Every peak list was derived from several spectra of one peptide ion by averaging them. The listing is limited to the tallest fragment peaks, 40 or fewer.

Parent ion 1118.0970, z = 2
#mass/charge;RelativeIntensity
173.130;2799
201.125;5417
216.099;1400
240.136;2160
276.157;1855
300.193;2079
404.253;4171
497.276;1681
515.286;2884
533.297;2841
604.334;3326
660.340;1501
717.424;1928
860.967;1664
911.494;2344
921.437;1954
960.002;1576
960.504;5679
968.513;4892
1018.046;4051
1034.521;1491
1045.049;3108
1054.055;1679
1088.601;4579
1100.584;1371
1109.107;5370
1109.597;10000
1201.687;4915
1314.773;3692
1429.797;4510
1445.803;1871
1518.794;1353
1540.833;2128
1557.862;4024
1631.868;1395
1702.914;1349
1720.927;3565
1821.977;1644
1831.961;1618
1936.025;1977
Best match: SLVNTYQDILKNELAEKEK
Confidence: 99%
Modified residues: none
Formula: C98H163N25O34
Matched intensity: 94%
Residues whose order the peaks leave open: S1-L2, N12-E13
Interpreted peaks:
- a2, 173.13
- b2, 201.13
- internal-NT, 216.10
- y2, 276.16
- b3, 300.19
- y3, 404.25
- b5-H2O, 497.28
- b5, 515.29
- y4, 533.30
- y5, 604.33
- b6-H2O, 660.34
- y6, 717.42
- y14²⁺, 860.97
- y15²⁺, 911.49
- b8, 921.44
- y16-NH3²⁺, 960.00
- y8, 960.50
- y16²⁺, 968.51
- y17²⁺, 1018.05
- b9, 1034.52
- b18²⁺, 1045.05
- y9, 1088.60
- precursor-H2O²⁺, 1109.11
- precursor-NH3²⁺, 1109.60
- y10, 1201.69
- y11, 1314.77
- y12, 1429.80
- b13, 1518.79
- y13-NH3, 1540.83
- y13, 1557.86
- b14, 1631.87
- b15, 1702.91
- y14, 1720.93
- y15, 1821.98
- b16, 1831.96
- y16, 1936.03

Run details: Organism: Escherichia coli. Fragmentation mode: HCD.